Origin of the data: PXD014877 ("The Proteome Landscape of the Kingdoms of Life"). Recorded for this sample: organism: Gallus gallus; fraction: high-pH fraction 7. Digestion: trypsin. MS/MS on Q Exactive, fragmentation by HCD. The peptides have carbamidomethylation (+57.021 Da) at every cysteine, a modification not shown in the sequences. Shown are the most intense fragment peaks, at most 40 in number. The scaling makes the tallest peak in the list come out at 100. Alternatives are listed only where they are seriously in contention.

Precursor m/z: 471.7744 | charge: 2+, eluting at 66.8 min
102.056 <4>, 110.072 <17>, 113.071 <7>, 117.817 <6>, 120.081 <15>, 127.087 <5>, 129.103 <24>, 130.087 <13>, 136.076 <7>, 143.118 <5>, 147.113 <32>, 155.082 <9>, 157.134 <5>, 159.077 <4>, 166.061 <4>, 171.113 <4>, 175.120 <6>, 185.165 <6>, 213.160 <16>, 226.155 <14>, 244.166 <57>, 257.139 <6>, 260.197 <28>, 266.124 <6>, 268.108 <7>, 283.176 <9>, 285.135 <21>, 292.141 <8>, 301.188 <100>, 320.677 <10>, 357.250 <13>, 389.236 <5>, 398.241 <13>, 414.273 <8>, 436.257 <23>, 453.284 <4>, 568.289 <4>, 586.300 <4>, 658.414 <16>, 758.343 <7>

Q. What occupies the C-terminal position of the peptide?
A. That is lysine (K).

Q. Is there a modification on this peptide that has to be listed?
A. Negative.

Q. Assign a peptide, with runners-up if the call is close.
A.
* FHSITPLK (99%)

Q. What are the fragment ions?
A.
y1	147.113
y2	260.197
y1-H2O	129.103
b2	285.135
imm(H)	110.072
y6	658.414
imm(F)	120.081
y7(2+)	398.241
y1-NH3	130.087
y3	357.250
a2	257.139
y7-H2O(2+)	389.236
b5	586.300
b5-H2O	568.289

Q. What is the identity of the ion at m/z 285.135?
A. Ion b2 is the peak at m/z 285.135: the first 2 residues (FH), charge 1+.

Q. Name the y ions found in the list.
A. y1, y2, y3, y6 and y7.

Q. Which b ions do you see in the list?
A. b2 and b5.

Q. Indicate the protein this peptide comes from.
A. YEATS domain-containing protein 2 (YEATS2, A0A8V0ZZB1, Gallus gallus), residues 1188 to 1195.